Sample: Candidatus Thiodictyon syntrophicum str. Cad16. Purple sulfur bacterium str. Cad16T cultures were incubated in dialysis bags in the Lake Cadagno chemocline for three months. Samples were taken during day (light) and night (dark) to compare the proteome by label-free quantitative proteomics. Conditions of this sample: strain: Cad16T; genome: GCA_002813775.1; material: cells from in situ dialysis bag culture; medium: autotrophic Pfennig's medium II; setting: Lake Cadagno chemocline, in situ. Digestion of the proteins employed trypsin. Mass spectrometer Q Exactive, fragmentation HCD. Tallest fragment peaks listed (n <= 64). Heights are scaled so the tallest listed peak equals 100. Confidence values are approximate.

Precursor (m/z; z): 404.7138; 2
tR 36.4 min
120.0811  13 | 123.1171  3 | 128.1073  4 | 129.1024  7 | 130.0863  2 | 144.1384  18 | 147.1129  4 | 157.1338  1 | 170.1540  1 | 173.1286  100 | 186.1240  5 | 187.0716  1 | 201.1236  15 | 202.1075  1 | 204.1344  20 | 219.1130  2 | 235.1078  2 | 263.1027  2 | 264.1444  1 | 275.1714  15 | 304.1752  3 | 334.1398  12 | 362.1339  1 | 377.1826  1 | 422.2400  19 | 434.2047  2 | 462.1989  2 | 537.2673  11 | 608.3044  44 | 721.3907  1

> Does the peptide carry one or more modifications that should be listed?
No modifications to list.

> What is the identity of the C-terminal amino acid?
The residue is lysine (K).

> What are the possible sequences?
* SLADFAGK: near certain, 99%

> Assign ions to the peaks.
147.1129	y1 +K
204.1344	y2 +G
275.1714	y3 +A
422.2400	y4 +F
537.2673	y5 +D
608.3044	y6 +A
721.3907	y7 +L
201.1236	b2 +SL
129.1024	y1-H2O
130.0863	y1-NH3
186.1240	y2-H2O
173.1286	a2
187.0716	internal AD
219.1130	internal FA
235.1078	internal DF-CO
263.1027	internal DF
334.1398	internal ADF
120.0811	immonium F

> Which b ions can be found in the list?
b2.